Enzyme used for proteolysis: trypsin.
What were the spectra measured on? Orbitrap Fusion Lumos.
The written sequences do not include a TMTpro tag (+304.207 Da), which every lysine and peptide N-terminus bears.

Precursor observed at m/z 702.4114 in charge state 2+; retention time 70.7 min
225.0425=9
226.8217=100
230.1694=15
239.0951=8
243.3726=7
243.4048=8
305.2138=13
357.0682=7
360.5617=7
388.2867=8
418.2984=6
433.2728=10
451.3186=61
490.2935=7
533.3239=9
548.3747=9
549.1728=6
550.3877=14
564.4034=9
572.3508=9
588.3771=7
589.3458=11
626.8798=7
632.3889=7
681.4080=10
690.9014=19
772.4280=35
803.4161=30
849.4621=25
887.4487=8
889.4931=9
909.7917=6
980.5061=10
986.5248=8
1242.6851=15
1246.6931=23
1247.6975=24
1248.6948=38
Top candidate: LVDAEGLINR
Posterior probability: 0.90
Elemental formula: C55[13C]7H107N15[15N]2O19
Theoretical neutral mass: 1402.8105 Da
Intensity explained: 15%
Measured neutral mass: 1402.808 Da
Fragment ions:
tag ion: 305.2138
b1: 418.2984
y5: 572.3508
b3: 632.3889
y7: 772.4280
y8: 887.4487
b6: 889.4931
y9: 986.5248